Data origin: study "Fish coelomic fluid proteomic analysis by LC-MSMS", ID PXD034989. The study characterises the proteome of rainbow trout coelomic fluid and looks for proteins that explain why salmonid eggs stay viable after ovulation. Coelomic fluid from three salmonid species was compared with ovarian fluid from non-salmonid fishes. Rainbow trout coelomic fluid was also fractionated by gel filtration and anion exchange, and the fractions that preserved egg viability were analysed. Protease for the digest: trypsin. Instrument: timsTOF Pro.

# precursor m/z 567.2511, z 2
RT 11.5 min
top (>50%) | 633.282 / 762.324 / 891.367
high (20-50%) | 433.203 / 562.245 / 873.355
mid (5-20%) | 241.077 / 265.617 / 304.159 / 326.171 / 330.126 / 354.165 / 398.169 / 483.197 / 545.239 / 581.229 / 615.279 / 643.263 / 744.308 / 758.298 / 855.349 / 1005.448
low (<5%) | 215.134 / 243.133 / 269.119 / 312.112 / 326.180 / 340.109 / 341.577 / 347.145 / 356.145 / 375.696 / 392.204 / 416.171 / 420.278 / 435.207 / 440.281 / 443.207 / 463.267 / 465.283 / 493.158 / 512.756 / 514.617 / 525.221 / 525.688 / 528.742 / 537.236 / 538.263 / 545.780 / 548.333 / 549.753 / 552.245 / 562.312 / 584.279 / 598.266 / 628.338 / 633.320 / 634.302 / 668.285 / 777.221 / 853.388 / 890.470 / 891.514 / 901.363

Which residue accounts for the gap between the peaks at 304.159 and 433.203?
A residue mass of 129.043, that of glutamate (E), matches the observed gap of 129.044.

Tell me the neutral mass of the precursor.
Result 1132.488 Da; calc: (m/z − 1.00728) × 2.

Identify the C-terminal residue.
Arginine, i.e. R.

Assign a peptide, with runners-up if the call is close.
ELEEAEEER 0.99

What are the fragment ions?
243.133 b(2)+
304.159 y(2)+
330.126 int. EEA
354.165 b(3)-H2O+
433.203 y(3)+
562.245 y(4)+
633.282 y(5)+
744.308 y(6)-H2O+
762.324 y(6)+
873.355 y(7)-H2O+
891.367 y(7)+

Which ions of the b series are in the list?
b2.

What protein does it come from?
Otolith matrix protein OMM-64 (GSONMT00017137001, A0A060XQP6, Oncorhynchus mykiss), residues 433 to 441 (other genes whose proteins hold it: 3).